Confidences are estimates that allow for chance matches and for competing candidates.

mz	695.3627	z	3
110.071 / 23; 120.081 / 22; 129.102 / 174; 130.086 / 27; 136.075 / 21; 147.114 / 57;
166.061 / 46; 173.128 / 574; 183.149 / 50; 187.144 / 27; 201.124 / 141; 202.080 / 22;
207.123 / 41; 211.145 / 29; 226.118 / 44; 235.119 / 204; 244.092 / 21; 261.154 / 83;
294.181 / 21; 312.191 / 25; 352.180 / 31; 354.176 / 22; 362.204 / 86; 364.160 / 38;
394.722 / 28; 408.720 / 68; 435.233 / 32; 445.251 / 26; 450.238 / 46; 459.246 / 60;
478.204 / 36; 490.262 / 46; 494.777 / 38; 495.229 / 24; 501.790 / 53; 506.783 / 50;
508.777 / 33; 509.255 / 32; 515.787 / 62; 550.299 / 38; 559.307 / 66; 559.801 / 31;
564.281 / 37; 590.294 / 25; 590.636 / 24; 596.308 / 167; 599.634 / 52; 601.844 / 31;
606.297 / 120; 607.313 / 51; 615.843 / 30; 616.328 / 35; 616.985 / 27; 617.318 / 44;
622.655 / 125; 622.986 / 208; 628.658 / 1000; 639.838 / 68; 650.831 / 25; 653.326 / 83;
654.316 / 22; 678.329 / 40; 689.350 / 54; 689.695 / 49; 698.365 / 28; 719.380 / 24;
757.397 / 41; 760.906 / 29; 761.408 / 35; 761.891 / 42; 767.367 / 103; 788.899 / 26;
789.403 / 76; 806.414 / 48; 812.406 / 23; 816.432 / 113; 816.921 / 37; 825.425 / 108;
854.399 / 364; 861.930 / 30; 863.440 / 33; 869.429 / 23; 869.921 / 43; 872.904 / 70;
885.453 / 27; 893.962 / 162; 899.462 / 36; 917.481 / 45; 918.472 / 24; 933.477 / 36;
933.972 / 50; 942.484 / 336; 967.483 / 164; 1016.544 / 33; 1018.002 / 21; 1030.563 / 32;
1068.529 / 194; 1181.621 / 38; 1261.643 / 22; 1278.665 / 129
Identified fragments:
y1+ +K	147.114
y2+ +N	261.154
y3+ +T	362.204
y4+ +Q	490.262
y5+ +Y	653.326
y6+ +N	767.367
y7+ +S	854.399
y8+ +L	967.483
y9+ +T	1068.529
y10+ +L	1181.621
y11+ +P	1278.665
y11++	639.838
y13++ +NK	760.906
y14++ +E	825.425
y15++ +H	893.962
y15+++	596.308
y16++ +P	942.484
y16+++	628.658
b2+ +SL	201.124
b4+ +PH	435.233
b5+ +E	564.281
b6+ +N	678.329
b7+ +K	806.414
b9+ +PL	1016.544
b9++	508.777
b10++ +T	559.307
b11++ +L	615.843
b15++	861.930
y1-H2O+	129.102
y1-NH3+	130.086
y11-NH3+	1261.643
y14-H2O++	816.432
y14-NH3++	816.921
y16-H2O++	933.477
y16-NH3++	933.972
b8-H2O+	885.453
b10-H2O++	550.299
b14-H2O++	788.899
a2+	173.128
p-H2O+++	689.350
p-NH3+++	689.695
LP-CO internal	183.149
SN internal	202.080
PH-CO internal	207.123
LP internal	211.145
PH internal	235.119
EN internal	244.092
PLT-H2O internal	294.181
PLT internal	312.191
PHE internal	364.160
PHEN internal	478.204
PHENK internal	606.297
imm H	110.071
imm Y	136.075
y13++ isotope	761.408
Candidate: SLPHENKPLTLSNYQTNK
Confidence: 99%
Intensity explained: 74%
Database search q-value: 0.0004
Source protein: Cystatin-B (CSTB, P04080)
Location: 72-89
Residues the ladder does not order: S1-L2

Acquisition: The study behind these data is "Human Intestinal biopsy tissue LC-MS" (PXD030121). Taxonomy: Homo sapiens. Proteomic analysis of colon biopsy tissue from ulcerative colitis patients, comparing responders and non-responders to infliximab, and severe versus mild disease without infliximab history. The aim is to identify candidate drug targets and predictors of non-response to infliximab. Sample conditions: material: colon biopsy tissue; clinical group: severe ulcerative colitis; treatment: none (no infliximab history). Proteins were subjected to digestion with trypsin. Recorded with HCD fragmentation (instrument: Orbitrap Exploris 480).